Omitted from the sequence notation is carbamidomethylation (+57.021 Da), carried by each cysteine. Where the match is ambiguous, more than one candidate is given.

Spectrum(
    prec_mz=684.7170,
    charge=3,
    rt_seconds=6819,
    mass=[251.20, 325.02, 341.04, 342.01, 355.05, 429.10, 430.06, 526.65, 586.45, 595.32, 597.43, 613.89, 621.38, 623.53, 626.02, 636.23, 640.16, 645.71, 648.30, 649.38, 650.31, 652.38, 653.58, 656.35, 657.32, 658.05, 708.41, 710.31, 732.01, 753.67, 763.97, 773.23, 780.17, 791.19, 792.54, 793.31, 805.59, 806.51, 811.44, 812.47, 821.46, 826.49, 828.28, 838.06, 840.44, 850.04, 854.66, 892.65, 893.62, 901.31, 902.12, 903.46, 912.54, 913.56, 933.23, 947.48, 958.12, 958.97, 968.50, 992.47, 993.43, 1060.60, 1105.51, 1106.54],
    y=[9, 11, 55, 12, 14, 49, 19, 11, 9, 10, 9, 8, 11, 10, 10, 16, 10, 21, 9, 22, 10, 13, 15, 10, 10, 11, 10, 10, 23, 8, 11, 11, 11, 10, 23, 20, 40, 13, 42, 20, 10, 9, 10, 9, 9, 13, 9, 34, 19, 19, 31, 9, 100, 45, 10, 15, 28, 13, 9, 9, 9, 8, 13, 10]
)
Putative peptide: HLQEQLNELK(+8)TEIEALK(+8), confident
Modifications: a heavy SILAC label on K10 and a heavy SILAC label on K17
Molecular formula: C77[13C]12H150N20[15N]4O30
Precursor error: +2.8 ppm
Protein: Merlin (NF2, P35240)
Taxon: Homo sapiens
Observed mass: 2051.129 Da
What each peak is: b2 or y2-NH3 (251.20), y10++ (595.32), b10++ (621.38), b5 (636.23), y11++ (652.38), y6 (710.31), y13++ (773.23), y7 (811.44), y7 isotope (812.47), b15++ or y15-H2O++ (892.65), y8 (947.48), y16++ (958.12), b8 (992.47), y9 (1060.60), b9 (1105.51), b9 isotope (1106.54)

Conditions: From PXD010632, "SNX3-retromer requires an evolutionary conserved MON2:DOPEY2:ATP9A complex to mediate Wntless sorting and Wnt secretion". Sampled organism(s): Homo sapiens. SILAC-labelled (light/medium/heavy) RPE-1 cells lysed in NP40 buffer; GFP nanotrap immunoisolation; pooled beads eluted in LDS buffer; SDS-PAGE separation; LC-MS/MS on LTQ Orbitrap Velos. Sample conditions: strain: RPE-1; material: cell lysate; extract: GFP nanotrap immunoprecipitation; silac channels: GFP (light), GFP-SNX3 (medium), GFP-SNX12 (heavy). The sample was digested using trypsin. Mass spectrometer LTQ Orbitrap Velos, fragmentation CID. Fragments were measured at unit resolution, so match them within 0.5 m/z.